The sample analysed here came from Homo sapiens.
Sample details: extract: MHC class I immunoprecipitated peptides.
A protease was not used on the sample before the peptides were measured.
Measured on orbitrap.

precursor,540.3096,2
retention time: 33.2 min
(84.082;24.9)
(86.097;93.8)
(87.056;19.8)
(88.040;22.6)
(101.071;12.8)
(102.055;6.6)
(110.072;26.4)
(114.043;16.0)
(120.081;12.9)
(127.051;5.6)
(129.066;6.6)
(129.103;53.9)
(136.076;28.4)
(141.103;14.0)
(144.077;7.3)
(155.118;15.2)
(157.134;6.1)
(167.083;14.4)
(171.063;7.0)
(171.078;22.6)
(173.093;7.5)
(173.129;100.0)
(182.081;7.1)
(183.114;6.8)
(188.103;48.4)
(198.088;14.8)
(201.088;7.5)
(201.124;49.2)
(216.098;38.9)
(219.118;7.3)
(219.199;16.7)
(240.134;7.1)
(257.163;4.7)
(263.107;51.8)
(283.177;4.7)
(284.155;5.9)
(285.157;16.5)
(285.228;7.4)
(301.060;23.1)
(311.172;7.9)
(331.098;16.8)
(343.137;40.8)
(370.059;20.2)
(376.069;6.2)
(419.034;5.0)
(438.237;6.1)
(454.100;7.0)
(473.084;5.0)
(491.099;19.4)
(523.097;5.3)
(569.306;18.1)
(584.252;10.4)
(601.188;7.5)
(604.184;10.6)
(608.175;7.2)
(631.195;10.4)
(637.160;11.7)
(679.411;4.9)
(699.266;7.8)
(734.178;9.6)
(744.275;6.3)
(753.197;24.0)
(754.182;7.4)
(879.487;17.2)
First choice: TVAEIKKQY [75%]
Observed mass: 1078.605 Da
Peak labels:
173.129  a2
86.097  Imm-L/I
201.124  b2
136.076  Imm-Y
84.082  Imm-K-NH3
879.487  y7
101.071  Imm-Q
182.081  y1
183.114  b2-H2O
102.055  Imm-E
438.237  y3
679.411  y5